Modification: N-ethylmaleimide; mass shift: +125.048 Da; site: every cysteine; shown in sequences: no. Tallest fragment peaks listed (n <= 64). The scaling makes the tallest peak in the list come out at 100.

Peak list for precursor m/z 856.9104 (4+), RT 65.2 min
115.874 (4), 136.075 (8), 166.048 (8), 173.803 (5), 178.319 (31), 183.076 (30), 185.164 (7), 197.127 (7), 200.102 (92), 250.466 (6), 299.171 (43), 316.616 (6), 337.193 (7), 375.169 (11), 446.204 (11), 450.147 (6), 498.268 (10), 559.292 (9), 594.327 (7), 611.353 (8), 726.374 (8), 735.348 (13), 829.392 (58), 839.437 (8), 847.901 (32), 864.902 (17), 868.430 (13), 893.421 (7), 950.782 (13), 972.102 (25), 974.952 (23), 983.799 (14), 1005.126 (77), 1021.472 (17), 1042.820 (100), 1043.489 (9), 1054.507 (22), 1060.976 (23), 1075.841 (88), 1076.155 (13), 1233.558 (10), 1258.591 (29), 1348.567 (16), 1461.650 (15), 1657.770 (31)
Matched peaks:
| m/z | ion |
|---|---|
| 375.17 | y2 +CK |
| 446.20 | y3 +A |
| 559.29 | y4 +I |
| 868.43 | y7 +TAH |
| 1233.56 | y9 +CH |
| 1348.57 | y10 +D |
| 1461.65 | y11 +L |
| 1657.77 | y13 +PV |
| 829.39 | y13^2 |
| 864.90 | y14^2 +A |
| 974.95 | y16^2 +GY |
| 1060.98 | y18^2 +GN[Deamidated] |
| 1258.59 | y22^2 |
| 972.10 | y25^3 +M[Oxidation]NH |
| 1005.13 | y26^3 +V |
| 1042.82 | y27^3 +I |
| 1075.84 | y28^3 +V |
| 200.10 | b2 +AQ |
| 299.17 | b3 +V |
| 183.08 | b2-NH3 |
| 197.13 | internal PV |
| 136.08 | Y immonium |
Match: AQVIVM[Oxidation]NHPGQIGN[Deamidated]GYAPVLDCHTAHIACK
Conf.: leaning, 75%
Other candidates: AQVIVMNH[Oxidation]PGQIGN[Deamidated]GYAPVLDCHTAHIACK - doubtful, 20%
Localization is not certain.

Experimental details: The study's record names Yarrowia lipolytica and Rhodotorula toruloides. The sample: strain: IFO0880; material: cells; method: label-free data-dependent acquisition, Orbitrap Fusion Lumos. enzyme=trypsin. Which fragmentation method? HCD.